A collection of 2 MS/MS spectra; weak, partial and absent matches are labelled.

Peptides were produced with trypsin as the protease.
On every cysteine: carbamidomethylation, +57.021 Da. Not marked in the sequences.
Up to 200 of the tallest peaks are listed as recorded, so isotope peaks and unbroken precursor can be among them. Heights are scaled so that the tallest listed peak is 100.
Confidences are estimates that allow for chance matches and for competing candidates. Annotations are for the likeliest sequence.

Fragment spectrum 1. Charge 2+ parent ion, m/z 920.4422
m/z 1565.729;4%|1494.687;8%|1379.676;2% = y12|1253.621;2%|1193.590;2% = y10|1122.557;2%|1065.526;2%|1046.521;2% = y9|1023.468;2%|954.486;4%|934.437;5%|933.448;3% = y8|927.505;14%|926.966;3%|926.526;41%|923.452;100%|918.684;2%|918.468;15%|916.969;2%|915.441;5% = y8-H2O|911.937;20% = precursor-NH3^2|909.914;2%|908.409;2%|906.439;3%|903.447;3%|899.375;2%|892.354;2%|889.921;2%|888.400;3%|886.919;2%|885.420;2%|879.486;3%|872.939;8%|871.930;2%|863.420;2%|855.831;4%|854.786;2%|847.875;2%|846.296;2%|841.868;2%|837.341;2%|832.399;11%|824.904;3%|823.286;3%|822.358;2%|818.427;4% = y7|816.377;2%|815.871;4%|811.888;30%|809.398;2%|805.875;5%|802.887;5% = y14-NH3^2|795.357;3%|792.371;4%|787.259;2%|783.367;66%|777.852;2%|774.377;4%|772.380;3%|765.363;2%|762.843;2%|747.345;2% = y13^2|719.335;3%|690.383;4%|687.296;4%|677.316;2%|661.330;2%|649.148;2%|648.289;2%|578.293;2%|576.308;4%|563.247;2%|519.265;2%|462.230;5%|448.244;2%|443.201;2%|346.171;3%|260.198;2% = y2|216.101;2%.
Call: AFKNGEFIDVTNEDLK, probability 90%
Share of listed intensity explained: 10% | Bonds covered: 7 of 15 | Residues whose order the peaks leave open: A1-K3, G5-E6, V10-D14, L15-K16

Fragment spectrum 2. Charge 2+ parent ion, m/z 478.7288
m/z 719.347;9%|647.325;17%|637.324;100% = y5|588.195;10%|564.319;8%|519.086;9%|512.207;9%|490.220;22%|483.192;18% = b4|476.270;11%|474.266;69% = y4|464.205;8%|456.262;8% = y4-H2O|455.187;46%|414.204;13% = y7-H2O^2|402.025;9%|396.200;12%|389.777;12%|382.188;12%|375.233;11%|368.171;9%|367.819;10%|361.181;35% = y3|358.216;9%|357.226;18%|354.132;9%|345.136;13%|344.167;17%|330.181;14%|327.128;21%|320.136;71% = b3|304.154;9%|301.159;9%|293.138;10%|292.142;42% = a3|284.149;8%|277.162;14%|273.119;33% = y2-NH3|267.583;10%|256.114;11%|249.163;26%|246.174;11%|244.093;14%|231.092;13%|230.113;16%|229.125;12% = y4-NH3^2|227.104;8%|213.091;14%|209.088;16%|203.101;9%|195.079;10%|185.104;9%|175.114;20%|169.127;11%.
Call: [-17.0265]-QAHYIADR, probability 80%